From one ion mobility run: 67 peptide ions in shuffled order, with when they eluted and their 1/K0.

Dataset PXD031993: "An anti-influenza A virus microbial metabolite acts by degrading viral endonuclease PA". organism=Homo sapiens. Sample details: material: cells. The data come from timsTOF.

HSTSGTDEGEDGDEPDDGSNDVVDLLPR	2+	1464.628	54.4	1.338
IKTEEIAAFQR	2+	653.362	30.0	0.964
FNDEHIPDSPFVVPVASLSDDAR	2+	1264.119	73.8	1.317
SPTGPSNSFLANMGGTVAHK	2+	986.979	46.4	1.254
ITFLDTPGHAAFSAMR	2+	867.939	58.5	1.115
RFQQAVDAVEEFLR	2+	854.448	72.2	1.102
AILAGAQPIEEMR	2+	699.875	48.1	1.008
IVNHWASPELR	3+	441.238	31.5	0.782
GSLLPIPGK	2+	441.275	48.8	0.790
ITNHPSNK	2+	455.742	2.4	0.793
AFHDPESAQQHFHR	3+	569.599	11.0	0.863
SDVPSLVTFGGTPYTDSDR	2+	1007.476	64.4	1.184
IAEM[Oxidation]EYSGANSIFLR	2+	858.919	53.8	1.080
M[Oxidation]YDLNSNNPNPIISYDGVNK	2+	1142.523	53.2	1.267
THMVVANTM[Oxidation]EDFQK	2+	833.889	22.7	1.058
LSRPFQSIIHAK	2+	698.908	29.9	1.029
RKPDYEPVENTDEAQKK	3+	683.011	8.1	0.930
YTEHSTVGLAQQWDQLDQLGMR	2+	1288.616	66.8	1.329
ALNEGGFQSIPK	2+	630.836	36.9	0.936
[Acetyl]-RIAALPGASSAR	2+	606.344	55.5	0.920
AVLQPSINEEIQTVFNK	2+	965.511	74.6	1.167
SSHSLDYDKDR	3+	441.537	7.5	0.773
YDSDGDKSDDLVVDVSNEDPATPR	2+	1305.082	44.0	1.283
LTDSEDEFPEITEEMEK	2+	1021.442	61.0	1.160
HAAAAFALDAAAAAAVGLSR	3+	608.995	72.8	0.970
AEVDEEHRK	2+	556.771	3.9	0.870
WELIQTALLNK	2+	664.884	71.5	0.968
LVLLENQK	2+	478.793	33.1	0.846
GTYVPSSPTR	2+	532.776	17.1	0.863
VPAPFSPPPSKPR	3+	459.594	27.7	0.771
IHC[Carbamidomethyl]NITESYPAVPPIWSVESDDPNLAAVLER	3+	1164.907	83.2	1.115
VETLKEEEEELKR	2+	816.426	22.4	1.096
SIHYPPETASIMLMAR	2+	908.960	60.4	1.140
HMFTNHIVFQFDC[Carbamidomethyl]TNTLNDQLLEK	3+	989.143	68.4	1.057
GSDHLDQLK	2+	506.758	11.4	0.868
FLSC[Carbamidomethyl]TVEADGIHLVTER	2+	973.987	57.9	1.260
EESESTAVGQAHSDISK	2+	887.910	13.0	1.135
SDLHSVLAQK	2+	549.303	21.3	0.895
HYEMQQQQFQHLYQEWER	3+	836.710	53.5	0.945
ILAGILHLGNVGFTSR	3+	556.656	70.1	0.820
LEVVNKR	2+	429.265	8.3	0.812
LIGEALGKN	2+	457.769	31.8	0.825
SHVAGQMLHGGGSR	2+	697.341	7.7	1.034
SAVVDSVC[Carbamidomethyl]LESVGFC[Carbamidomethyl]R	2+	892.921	60.1	1.117
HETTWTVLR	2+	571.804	31.4	0.911
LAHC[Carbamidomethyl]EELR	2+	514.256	8.7	0.899
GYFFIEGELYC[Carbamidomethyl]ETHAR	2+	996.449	66.2	1.249
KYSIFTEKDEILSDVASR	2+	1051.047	53.7	1.226
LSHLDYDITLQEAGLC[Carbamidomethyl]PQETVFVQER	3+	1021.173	73.0	1.063
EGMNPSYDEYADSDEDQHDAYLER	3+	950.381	39.4	1.031
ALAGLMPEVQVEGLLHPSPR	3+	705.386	76.9	0.975
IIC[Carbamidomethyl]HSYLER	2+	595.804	18.4	0.960
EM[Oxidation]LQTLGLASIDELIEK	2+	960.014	84.1	1.182
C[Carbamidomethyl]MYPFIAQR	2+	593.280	49.8	0.918
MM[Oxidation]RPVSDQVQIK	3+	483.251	22.2	0.818
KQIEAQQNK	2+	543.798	4.8	0.855
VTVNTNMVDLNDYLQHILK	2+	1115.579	83.1	1.281
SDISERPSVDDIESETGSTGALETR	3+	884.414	43.0	0.970
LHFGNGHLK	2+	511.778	17.2	0.880
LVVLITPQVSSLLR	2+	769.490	82.9	1.057
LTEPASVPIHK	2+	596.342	23.1	0.939
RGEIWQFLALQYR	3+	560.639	77.0	0.872
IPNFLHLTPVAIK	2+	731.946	70.4	1.028
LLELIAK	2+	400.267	48.3	0.780
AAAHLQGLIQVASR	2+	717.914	40.3	1.028
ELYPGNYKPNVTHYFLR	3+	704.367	51.6	0.953
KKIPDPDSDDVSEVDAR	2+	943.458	18.2	1.105